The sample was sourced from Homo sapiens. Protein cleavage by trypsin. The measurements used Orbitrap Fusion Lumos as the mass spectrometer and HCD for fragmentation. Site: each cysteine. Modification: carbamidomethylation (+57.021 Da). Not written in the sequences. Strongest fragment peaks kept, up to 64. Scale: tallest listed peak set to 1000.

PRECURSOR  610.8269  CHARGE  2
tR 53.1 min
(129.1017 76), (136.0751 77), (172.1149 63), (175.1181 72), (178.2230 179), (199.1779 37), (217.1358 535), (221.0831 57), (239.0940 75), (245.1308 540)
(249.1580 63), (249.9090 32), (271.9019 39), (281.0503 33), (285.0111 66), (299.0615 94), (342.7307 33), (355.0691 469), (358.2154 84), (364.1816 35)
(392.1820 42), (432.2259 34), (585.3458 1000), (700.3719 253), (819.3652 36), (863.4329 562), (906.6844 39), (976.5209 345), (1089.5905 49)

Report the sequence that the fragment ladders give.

The precursor has m/z 610.8269 and charge 2+, which gives a neutral mass of 1219.639 Da.

We read the y series from the C-terminus, starting from water plus a proton (19.018):
y1 175.1181: +156.1003 = R
y(n) 585.3458: +410.2277 = a gap, left open
y(n) 700.3719: +115.0261 = D
y(n) 863.4329: +163.0610 = Y
y(n) 976.5209: +113.0880 = L/I
y(n) 1089.5905: +113.0696 = L/I
The gap from the last y ion to the whole peptide (MH+) is 131.06, which corresponds to M

From the N-terminus, the b series, with one proton (1.007) as its origin:
b2 245.1308: +244.1235 = perhaps F + P, or L/I + M (order unknown)
b3 358.2154: +113.0846 = L/I

These steps get as far as MLLYD{410.2277}R, leaving the gaps open. I and L are not distinguished.

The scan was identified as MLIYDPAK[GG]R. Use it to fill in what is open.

Gap 410.2277 -> PAK[GG] (410.228)
The whole peptide comes to 1219.638 Da, against 1219.639 measured.

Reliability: near certain
Fragment annotation: 585.3458 y4, 863.4329 y6, 245.1308 b2, 217.1358 a2, 976.5209 y7, 700.3719 y5, 358.2154 b3, 136.0751 Y immonium, 175.1181 y1, 1089.5905 y8, 392.1820 internal-IYD, 432.2259 y6++